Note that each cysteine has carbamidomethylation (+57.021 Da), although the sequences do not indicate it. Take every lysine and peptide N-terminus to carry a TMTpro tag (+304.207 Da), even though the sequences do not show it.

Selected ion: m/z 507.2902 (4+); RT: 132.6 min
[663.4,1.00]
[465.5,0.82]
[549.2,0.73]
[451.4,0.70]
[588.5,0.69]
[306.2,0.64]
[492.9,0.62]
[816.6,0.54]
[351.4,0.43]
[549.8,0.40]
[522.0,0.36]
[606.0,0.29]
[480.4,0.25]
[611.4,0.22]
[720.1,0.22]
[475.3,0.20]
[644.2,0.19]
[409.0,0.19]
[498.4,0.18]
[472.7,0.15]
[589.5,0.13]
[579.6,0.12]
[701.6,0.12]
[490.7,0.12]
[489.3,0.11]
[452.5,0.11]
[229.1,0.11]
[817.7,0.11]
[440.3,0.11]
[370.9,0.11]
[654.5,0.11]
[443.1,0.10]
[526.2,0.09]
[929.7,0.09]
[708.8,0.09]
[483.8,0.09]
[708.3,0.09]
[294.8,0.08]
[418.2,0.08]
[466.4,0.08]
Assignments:
m/z 306.2: y2++
m/z 351.4: b4++
m/z 370.9: y3++
m/z 409.0: b5++
m/z 418.2: b1
m/z 451.4: y1
m/z 452.5: y1 isotope
m/z 465.5: b6++
m/z 475.3: b2
m/z 492.9: y5++
m/z 522.0: b7++
m/z 549.2: y6++
m/z 579.6: b8++
m/z 588.5: b3
m/z 589.5: b3 isotope
m/z 606.0: y7++
m/z 611.4: y2
m/z 644.2: b9++
m/z 654.5: y8-H2O++
m/z 663.4: y8++
m/z 701.6: b4
m/z 720.1: y9++
m/z 816.6: b5
m/z 817.7: b5 isotope
m/z 929.7: b6
Top hit: LGILDLLDEECK, very strong
Monoisotopic mass: 2025.1313 Da
Precursor mass error: +0.2 ppm
Intensity explained: 81%
Cleavages seen: 11 of 11
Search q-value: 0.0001
Neutral mass: 2025.132 Da

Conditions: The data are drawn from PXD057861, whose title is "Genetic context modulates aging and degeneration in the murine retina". Organism of origin: Mus musculus. Experimental condition: material: retina; mixed conditions: nine mouse strains at 4, 12 and 18 months, both sexes, plus pooled carrier channel. The proteins were cleaved with trypsin. Mass spectrometer: Orbitrap Eclipse. Fragmentation method: CID. Fragments were measured at unit resolution, so match them within 0.5 m/z.